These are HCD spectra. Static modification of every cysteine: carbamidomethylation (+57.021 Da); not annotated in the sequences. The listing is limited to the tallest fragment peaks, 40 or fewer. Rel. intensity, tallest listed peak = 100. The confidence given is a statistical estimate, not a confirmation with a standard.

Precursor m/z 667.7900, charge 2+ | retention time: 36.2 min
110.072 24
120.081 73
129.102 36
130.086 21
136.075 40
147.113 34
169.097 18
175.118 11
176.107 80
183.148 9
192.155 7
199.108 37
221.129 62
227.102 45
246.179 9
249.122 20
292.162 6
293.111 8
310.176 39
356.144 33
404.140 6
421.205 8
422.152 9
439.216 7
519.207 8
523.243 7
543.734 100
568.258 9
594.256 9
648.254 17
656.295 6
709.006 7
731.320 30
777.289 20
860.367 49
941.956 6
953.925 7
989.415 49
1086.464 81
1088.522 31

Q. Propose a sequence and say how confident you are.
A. FTPEEYEEYK
Estimated probability: 90%

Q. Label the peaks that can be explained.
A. 120.081 is imm(F) | 129.102 is y1-H2O | 130.086 is y1-NH3 | 136.075 is imm(Y) | 147.113 is y1 | 199.108 is TP internal | 221.129 is a2 | 227.102 is PE internal | 249.122 is b2 | 293.111 is EY internal | 310.176 is y2 | 356.144 is PEE internal | 421.205 is y3-H2O | 422.152 is EEY internal | 439.216 is y3 | 519.207 is PEEY internal | 543.734 is y8(2+) | 568.258 is y4 | 594.256 is y9(2+) | 648.254 is PEEYE internal | 731.320 is y5 | 777.289 is PEEYEE internal | 860.367 is y6 | 989.415 is y7 | 1086.464 is y8